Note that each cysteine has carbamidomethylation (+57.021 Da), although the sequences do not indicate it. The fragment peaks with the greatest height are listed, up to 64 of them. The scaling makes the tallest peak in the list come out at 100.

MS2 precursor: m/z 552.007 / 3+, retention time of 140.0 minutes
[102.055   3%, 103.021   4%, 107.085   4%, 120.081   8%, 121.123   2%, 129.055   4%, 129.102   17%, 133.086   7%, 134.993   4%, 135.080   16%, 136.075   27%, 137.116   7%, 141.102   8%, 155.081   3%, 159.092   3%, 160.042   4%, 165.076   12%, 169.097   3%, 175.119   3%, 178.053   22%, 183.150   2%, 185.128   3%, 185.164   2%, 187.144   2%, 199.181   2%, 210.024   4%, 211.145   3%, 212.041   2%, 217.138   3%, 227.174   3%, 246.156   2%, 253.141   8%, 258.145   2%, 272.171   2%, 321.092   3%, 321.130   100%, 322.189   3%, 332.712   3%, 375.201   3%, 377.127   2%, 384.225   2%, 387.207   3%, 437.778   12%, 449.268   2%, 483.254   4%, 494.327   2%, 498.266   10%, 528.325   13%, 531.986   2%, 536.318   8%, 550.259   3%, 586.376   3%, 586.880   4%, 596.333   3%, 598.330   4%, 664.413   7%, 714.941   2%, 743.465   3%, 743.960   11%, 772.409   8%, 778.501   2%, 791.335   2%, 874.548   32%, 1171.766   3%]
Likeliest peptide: APGSGLALLPLKITFR, probability 0.99
Chemical formula: C78H132N20O19
Intensity explained: 26%
Bond coverage: 10 of 15
From protein: Epiplakin (EPPK1, P58107)
Location: 221-236
Species: Homo sapiens
Precursor neutral mass: 1652.999 Da
Fragment annotation: 120.081 = Imm-F, 141.102 = a2, 169.097 = b2, 175.119 = y1, 258.145 = int. SGL, 322.189 = y2, 332.712 = y5^2, 437.778 = y7^2, 483.254 = b6, 494.327 = y8^2, 528.325 = y15^3, 536.318 = y4, 586.376 = y10^2, 664.413 = y5, 714.941 = y13^2, 743.465 = y14^2, 874.548 = y7, 1171.766 = y10

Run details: Sample organism: Homo sapiens. The sample: material: UPS1 protein standard spike-in; dose: 600 fmol UPS1; method: Q Exactive shotgun LC-MS/MS. The protein sample was treated with trypsin for digestion. Precursor fragmentation: HCD.